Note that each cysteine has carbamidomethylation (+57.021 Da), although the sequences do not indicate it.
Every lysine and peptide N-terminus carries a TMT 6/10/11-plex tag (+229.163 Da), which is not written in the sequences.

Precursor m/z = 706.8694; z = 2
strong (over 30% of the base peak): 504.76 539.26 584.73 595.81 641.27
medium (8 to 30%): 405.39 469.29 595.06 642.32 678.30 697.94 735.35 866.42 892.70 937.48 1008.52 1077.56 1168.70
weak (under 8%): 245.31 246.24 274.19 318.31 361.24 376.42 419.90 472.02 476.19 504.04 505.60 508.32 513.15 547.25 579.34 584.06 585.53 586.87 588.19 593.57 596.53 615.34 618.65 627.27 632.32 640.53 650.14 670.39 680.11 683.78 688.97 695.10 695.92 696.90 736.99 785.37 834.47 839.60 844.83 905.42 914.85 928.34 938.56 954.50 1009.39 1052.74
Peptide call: MFAGVMAACLL
Certainty: 99%
Error: +1.0 ppm
Explained intensity: 27%
Bonds covered: 8 of 10
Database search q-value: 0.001
Source protein: Membrane carrier 4 (PAPYR_9238, M4QWA2)
Stretches of unproven order: G4-V5
Marked peaks:
245.31,y2
361.24,b1
405.39,y3
476.19,y4
508.32,b2
547.25,y5
579.34,b3
678.30,y6
697.94,prec-H2O++
735.35,b5
834.47,y8
866.42,b6
905.42,y9
937.48,b7
938.56,b7 M+1
1008.52,b8
1009.39,b8 M+1
1168.70,b9

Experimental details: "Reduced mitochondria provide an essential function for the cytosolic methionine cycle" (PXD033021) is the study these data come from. The sample material stems from Paratrimastix pyriformis. Recorded for this sample: material: cells; tmt channels: differential centrifugation subcellular fractions (LOPIT). Proteins were subjected to digestion with trypsin. Fragmentation by CID; spectra measured on Orbitrap Fusion. MS2 resolution: low (0.5 m/z tolerance).